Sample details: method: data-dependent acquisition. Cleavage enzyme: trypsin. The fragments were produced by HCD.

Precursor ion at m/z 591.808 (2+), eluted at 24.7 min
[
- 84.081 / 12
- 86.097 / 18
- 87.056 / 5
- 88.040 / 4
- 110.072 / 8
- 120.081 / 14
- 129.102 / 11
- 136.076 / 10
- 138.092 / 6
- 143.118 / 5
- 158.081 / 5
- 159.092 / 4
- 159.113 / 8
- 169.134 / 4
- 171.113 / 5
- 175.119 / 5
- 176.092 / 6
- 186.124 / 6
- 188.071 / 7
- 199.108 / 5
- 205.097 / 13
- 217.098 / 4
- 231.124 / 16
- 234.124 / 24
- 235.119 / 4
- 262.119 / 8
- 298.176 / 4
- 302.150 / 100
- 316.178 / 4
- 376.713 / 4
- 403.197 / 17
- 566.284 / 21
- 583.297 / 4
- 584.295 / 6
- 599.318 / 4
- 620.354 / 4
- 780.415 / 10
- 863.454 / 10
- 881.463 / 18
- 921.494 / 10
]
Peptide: NFGKHPVTPW, high, 99%
Molecular formula: C57H79N15O13
Calculated mass: 1181.5982 Da
Bonds covered: 5 of 9
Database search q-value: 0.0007
Precursor neutral mass: 1181.601 Da
Identified fragments:
m/z 84.081: imm(K-17)
m/z 87.056: a1
m/z 110.072: imm(H)
m/z 120.081: imm(F)
m/z 159.092: imm(W)
m/z 171.113: int TP-28
m/z 186.124: int GK
m/z 199.108: int TP
m/z 205.097: y1
m/z 234.124: a2
m/z 235.119: int HP
m/z 262.119: b2
m/z 298.176: int PVT
m/z 302.150: y2
m/z 403.197: y3
m/z 566.284: b5-18
m/z 583.297: precursor-17(2+)
m/z 584.295: b5
m/z 599.318: y5
m/z 780.415: b7
m/z 863.454: b8-18
m/z 881.463: b8
m/z 921.494: y8